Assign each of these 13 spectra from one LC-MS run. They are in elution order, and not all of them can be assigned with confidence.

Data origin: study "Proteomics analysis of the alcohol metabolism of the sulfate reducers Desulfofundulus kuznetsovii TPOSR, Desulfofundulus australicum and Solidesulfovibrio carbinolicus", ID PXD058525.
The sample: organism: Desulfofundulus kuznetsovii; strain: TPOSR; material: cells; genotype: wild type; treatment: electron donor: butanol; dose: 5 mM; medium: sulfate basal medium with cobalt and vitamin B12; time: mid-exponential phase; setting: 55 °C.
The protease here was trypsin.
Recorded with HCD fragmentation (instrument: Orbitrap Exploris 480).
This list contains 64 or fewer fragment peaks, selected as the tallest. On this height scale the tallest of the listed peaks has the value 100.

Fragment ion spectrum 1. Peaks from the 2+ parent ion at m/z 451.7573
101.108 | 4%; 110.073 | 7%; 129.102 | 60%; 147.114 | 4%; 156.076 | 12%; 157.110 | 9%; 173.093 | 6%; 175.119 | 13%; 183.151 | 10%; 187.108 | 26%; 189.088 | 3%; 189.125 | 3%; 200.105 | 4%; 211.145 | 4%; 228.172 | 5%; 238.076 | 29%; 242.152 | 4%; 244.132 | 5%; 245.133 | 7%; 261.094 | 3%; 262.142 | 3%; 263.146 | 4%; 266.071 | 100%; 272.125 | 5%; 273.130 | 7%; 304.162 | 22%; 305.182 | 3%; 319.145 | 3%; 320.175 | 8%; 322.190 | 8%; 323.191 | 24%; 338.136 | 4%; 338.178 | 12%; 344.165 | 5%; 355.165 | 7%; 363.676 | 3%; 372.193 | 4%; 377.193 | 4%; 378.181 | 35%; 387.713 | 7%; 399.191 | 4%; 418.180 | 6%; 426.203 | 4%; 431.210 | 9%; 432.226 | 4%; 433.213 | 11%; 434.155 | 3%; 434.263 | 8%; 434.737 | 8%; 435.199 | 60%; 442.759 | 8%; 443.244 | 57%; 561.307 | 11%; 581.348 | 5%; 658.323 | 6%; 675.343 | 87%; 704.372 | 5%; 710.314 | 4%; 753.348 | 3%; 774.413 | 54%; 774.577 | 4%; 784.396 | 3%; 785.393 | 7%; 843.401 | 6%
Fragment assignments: y1 175.119, y2 304.162, y3 433.213, y4 561.307, y5 675.343, y5²⁺ 338.178, y6 774.413, y6²⁺ 387.713, b2 228.172, y1-H2O 157.110, y5-NH3 658.323, b2-NH3 211.145, b5-H2O 581.348, a1 101.108, precursor-H2O²⁺ 442.759, precursor-NH3²⁺ 443.244, internal NKE 372.193
Best candidate: KVNKEER
Probability: 0.95

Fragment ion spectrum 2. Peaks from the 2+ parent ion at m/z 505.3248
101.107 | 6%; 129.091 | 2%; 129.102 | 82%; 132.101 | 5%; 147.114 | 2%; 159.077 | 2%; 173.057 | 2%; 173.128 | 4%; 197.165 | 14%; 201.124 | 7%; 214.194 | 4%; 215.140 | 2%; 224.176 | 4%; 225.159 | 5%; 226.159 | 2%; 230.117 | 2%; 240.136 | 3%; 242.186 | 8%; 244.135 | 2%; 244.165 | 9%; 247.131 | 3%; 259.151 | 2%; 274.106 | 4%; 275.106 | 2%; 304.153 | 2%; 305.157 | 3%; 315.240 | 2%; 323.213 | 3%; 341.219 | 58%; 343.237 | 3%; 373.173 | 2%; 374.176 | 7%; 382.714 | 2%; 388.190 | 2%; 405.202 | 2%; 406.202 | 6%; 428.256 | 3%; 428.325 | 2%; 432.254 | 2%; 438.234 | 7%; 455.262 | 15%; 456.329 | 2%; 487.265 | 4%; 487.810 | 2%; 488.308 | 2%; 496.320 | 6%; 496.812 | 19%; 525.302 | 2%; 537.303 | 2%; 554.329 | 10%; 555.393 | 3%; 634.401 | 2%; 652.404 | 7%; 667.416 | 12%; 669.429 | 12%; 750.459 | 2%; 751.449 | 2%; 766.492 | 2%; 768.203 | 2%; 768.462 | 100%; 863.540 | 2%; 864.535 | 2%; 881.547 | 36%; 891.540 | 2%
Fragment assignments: y1 147.114, y2 244.165, y3 341.219, y8 768.462, y9 881.547, b2 242.186, b7 669.429, b9 863.540, y1-H2O 129.102, b2-H2O 224.176, b2-NH3 225.159, b7-NH3 652.404, a1 101.107, a2 214.194, precursor-H2O²⁺ 496.320, precursor-NH3²⁺ 496.812, internal AS 159.077
Best candidate: KLLASGVPPK
Probability: 0.85

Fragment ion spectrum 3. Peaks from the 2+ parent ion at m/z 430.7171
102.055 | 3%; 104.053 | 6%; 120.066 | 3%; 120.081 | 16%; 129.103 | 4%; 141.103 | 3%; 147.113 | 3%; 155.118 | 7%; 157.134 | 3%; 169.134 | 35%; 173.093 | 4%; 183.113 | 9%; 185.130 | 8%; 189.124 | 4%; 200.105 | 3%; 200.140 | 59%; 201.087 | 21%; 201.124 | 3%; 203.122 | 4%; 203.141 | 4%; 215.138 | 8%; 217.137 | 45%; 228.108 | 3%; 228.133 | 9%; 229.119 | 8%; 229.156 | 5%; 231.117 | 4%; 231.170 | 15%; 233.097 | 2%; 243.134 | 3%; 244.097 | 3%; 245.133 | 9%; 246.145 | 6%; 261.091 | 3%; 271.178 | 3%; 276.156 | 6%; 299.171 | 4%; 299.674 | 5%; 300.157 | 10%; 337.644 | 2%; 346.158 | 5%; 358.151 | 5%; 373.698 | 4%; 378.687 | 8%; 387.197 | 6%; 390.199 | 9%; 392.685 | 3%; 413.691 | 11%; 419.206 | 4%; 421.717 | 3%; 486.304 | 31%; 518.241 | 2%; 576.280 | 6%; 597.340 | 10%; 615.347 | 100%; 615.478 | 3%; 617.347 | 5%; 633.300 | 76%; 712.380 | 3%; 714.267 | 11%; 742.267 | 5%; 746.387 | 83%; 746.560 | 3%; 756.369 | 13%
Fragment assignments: y1 147.113, y2 276.156, y3 390.199, y4 576.280, y5 633.300, y6 746.387, y6²⁺ 373.698, b2 228.133, y1-H2O 129.103, a2 200.140, precursor-H2O²⁺ 421.717, internal GWN 358.151, immonium E 102.055
Best candidate: NIGWNEK
Probability: 0.90

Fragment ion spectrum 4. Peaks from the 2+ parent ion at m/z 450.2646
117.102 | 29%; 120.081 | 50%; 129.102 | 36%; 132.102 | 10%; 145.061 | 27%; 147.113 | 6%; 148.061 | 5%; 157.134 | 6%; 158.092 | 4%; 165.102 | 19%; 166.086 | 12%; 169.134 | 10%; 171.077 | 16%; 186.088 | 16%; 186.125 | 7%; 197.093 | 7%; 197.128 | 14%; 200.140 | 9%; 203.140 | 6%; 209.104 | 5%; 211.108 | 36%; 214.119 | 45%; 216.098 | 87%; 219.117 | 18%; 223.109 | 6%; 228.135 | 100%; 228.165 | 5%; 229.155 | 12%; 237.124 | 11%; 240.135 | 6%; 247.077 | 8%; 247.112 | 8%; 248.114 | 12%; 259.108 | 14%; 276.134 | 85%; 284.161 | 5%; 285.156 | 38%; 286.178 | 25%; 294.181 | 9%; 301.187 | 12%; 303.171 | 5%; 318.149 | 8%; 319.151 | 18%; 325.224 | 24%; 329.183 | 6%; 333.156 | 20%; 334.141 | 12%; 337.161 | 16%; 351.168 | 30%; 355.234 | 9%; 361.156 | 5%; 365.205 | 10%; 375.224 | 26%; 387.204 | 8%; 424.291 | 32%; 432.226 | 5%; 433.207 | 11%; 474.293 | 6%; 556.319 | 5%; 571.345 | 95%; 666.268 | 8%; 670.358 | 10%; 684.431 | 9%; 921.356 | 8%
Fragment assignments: none
Best candidate: unknown

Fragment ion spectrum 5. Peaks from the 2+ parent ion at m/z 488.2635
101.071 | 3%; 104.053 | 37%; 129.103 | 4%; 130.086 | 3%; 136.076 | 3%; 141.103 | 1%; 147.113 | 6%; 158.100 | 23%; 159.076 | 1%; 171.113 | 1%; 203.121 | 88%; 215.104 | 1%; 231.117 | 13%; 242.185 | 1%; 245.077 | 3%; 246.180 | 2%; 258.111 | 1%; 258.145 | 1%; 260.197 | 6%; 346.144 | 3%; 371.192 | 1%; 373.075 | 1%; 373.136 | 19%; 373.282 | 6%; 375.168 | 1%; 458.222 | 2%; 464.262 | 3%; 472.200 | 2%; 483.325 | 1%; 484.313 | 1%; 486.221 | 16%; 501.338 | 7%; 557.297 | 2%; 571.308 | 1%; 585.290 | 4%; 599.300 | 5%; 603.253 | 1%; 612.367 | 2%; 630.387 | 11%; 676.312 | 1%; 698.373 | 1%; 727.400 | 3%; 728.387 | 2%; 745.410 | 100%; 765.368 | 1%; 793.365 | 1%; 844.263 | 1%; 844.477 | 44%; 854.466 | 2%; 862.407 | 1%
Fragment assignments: y1 147.113, y2 260.197, y3 373.282, y4 501.338, y5 630.387, y6 745.410, y7 844.477, b2 231.117, b3 346.144, y1-H2O 129.103, y1-NH3 130.086, y2-H2O 242.185, y4-NH3 484.313, y5-H2O 612.367, y6-H2O 727.400, y6-NH3 728.387, a2 203.121, internal VD 215.104, internal DE 245.077, internal EQ 258.111, internal EQL 371.192, internal DEQ 373.136, internal DEQL 486.221, immonium Q 101.071, immonium M 104.053
Best candidate: MVDEQLLK
Probability: 0.99

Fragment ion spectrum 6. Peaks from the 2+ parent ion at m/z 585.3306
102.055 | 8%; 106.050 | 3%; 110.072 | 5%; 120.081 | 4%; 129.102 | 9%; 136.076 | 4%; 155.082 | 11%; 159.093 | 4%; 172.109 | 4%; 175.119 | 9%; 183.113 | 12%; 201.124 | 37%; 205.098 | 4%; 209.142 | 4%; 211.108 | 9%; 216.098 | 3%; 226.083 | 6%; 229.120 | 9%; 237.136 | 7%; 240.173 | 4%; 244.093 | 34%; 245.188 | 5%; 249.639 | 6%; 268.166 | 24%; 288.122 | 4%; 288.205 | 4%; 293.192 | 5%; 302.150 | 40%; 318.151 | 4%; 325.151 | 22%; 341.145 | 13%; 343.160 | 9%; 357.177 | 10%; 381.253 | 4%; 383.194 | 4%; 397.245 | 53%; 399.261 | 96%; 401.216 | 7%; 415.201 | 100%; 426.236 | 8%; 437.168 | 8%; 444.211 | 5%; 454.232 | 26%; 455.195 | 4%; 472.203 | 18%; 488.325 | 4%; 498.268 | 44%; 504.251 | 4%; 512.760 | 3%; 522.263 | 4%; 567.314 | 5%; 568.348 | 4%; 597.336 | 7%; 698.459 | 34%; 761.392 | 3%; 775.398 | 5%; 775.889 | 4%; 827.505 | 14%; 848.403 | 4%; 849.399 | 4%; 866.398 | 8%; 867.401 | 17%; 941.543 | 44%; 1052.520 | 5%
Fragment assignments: y1 175.119, y2 288.205, y4 488.325, y5²⁺ 293.192, y6 698.459, y7 827.505, y8 941.543, b2 229.120, b3 343.160, b4 472.203, y5-NH3 568.348, b2-H2O 211.108, b3-H2O 325.151, a1 102.055, a2 201.124, a4 444.211, internal NEI 357.177, internal NEIP 454.232
Best candidate: EVNEIPTVIR
Probability: 0.95

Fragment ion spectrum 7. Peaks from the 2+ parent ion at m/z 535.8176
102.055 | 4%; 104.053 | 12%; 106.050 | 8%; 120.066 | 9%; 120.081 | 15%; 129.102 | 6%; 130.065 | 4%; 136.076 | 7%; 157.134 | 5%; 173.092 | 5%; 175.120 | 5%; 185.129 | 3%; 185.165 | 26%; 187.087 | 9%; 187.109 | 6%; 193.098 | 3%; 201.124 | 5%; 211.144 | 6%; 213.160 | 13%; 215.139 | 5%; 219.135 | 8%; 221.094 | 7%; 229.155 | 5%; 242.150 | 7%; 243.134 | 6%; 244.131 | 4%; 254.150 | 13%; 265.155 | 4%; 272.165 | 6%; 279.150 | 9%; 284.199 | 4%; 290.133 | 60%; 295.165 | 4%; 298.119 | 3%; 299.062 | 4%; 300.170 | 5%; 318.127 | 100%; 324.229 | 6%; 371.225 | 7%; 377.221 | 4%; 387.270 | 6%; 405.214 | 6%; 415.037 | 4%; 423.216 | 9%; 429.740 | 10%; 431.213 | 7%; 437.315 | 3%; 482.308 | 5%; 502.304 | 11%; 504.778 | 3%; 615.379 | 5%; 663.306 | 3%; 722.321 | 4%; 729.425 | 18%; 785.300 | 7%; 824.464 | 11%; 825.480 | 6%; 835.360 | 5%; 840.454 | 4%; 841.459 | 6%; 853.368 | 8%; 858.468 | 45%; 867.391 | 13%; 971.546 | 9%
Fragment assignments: y1 175.120, y3 387.270, y4 502.304, y5 615.379, y6 729.425, y7 858.468, y7²⁺ 429.740, y8 971.546, b2 213.160, y7-H2O 840.454, a2 185.165, immonium E 102.055
Best candidate: VLENIDVLR
Probability: 0.98

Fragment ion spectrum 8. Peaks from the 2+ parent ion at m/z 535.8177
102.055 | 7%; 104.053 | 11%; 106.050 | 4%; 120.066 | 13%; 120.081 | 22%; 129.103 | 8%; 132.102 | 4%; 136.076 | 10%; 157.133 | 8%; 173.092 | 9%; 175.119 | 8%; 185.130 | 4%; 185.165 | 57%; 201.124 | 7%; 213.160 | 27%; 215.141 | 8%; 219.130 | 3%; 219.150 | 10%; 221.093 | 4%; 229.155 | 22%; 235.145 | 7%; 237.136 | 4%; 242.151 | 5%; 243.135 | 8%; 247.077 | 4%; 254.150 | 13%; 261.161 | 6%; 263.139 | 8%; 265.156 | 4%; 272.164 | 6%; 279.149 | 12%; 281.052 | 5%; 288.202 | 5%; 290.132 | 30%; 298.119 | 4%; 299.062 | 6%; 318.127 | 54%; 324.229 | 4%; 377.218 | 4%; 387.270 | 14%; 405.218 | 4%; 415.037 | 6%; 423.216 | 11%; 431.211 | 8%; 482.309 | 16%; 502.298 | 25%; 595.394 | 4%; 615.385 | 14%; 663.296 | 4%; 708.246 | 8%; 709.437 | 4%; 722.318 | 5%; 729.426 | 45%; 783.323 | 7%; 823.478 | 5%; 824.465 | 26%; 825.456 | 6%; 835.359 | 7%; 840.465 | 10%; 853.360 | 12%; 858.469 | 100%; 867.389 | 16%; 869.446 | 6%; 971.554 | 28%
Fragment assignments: y1 175.119, y2 288.202, y3 387.270, y4 502.298, y5 615.385, y6 729.426, y7 858.469, y8 971.554, b2 213.160, y7-H2O 840.465, a2 185.165, internal LE-CO 215.141, internal LE 243.135, immonium E 102.055
Best candidate: VLENIDVLR
Probability: 0.99

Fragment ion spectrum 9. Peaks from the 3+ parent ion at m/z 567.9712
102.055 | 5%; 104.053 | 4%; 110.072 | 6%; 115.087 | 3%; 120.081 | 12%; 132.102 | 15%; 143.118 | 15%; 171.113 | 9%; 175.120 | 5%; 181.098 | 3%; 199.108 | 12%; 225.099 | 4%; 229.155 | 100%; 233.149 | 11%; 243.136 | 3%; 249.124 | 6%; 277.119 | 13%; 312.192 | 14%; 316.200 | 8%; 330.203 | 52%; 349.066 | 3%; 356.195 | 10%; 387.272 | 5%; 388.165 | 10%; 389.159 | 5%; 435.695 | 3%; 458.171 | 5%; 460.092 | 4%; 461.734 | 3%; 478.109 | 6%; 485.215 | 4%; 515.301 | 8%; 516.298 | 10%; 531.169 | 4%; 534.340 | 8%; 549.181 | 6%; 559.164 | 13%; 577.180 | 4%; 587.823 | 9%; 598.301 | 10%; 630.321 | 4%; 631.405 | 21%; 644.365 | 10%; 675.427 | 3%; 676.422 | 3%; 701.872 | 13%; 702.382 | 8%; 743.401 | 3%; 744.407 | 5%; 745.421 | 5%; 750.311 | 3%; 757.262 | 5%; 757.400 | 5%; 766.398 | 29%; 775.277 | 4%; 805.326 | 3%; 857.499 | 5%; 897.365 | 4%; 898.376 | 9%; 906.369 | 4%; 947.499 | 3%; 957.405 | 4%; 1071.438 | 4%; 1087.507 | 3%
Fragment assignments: y1 175.120, y8 947.499, y10²⁺ 587.823, y11²⁺ 644.365, y13²⁺ 766.398, b2 171.113, y13-H2O²⁺ 757.400, a2 143.118, immonium E 102.055, immonium F 120.081
Best candidate: GLEDLARPDVTFVNR
Probability: 0.85

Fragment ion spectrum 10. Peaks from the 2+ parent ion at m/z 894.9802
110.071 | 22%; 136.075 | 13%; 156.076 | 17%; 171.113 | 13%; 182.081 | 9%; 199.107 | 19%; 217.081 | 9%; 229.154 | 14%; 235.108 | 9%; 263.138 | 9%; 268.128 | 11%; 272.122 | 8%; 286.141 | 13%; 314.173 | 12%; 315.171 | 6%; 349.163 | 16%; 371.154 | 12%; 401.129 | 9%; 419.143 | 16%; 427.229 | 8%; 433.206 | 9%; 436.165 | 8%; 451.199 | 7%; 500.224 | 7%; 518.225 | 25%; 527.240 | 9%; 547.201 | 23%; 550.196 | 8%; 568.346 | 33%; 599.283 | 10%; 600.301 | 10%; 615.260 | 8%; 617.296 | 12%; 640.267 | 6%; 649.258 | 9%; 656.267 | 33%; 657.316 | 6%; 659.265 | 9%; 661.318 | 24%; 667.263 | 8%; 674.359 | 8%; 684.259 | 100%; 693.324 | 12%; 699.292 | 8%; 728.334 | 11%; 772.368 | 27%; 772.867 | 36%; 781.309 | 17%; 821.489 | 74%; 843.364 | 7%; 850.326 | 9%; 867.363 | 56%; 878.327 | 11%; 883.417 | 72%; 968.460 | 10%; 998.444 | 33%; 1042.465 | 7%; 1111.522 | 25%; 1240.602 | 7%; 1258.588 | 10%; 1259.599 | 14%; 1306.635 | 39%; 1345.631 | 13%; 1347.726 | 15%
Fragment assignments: y6 568.346, y9 821.489, y14 1347.726, b2 171.113, b10 968.460
Best candidate: GLVGDPSDNIPGVPGIGPK
Probability: 0.60

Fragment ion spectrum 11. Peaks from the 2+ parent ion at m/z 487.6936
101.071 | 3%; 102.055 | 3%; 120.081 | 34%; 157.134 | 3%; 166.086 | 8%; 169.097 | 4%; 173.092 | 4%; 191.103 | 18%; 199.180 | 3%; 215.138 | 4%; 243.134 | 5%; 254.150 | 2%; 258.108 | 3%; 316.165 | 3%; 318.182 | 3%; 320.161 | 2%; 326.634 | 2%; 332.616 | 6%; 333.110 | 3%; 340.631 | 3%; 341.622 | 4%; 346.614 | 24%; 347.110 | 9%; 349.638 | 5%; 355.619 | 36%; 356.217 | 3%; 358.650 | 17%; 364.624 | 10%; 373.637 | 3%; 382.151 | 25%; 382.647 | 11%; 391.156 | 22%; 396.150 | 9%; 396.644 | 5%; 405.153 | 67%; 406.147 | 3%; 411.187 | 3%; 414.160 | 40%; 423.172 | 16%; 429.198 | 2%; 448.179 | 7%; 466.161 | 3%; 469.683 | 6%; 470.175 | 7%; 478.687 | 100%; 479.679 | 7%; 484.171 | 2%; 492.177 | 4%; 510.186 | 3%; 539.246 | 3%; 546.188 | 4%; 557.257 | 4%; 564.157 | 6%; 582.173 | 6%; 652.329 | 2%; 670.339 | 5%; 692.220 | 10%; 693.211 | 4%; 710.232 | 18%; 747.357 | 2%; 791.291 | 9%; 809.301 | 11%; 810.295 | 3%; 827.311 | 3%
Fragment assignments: none
Best candidate: no reliable match

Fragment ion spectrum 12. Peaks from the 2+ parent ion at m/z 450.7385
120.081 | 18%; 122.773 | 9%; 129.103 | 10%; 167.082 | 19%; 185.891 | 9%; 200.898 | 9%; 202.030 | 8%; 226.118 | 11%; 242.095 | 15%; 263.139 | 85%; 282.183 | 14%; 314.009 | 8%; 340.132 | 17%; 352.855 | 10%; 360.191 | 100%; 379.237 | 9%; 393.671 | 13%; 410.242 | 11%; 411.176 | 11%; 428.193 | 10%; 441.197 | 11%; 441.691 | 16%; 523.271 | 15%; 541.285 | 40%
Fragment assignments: y2 263.139, y3 360.191, b4 428.193, b5 541.285, b2-H2O 242.095, b3-NH3 340.132, b4-NH3 411.176, b5-H2O 523.271, internal PAL 282.183, internal PALP 379.237, immonium F 120.081
Best candidate: QMPALPPF
Probability: 0.65

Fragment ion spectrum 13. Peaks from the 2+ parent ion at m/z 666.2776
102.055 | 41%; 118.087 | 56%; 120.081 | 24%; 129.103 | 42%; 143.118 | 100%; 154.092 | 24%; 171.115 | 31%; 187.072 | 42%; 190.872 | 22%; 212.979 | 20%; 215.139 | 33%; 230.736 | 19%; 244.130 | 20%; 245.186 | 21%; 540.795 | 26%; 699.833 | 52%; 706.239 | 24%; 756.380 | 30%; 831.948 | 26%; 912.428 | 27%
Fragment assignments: none
Best candidate: no reliable match